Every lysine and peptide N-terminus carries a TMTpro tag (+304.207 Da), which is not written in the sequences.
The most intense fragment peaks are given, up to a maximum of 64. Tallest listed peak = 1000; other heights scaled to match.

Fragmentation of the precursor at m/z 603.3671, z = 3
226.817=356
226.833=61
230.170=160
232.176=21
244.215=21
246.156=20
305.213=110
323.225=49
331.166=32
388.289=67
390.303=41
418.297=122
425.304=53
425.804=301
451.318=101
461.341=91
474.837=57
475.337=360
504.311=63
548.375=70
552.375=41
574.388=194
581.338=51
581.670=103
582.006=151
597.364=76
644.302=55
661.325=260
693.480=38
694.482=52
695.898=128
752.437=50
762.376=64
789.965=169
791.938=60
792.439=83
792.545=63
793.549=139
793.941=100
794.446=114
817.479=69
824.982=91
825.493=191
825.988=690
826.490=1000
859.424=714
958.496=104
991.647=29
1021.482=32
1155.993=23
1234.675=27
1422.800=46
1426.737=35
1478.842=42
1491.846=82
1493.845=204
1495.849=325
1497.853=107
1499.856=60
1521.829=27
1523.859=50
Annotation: 246.156 -> y_2; 305.213 -> intact tag; 331.166 -> y_7(2+); 390.303 -> a_1; 418.297 -> b_1; 425.804 -> b_2(2+); 475.337 -> b_3(2+); 574.388 -> b_5(2+); 597.364 -> prec-H2O(3+); 644.302 -> y_7-NH3; 661.325 -> y_7; 695.898 -> y_11(2+); 762.376 -> y_8; 859.424 -> y_9; 958.496 -> y_10
Call: LKVPTPGSSSAR (0.99)
PTMs: only the fixed ones
Monoisotopic mass: 1807.0813 Da
Matched intensity: 32%
Cleavages seen: 6 of 11
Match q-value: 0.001
Protein: Membrane-bound lytic murein transglycosylase D (mltD, Q6MNV5)
Position in protein: 450-461
Protein's organism: Bdellovibrio bacteriovorus
Measured neutral mass: 1807.079 Da

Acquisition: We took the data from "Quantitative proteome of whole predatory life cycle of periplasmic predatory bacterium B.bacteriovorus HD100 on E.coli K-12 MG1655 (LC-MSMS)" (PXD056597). The sample comes from Bdellovibrio bacteriovorus HD100. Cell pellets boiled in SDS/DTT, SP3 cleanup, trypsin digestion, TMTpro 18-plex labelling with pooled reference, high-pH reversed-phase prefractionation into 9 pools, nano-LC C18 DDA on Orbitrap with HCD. The sample: strain: HD100 and K-12 MG1655; material: cell pellet; genotype: wild type; medium: Ca/HEPES buffer. Peptides were produced with trypsin as the protease. Spectra from Orbitrap Fusion Lumos.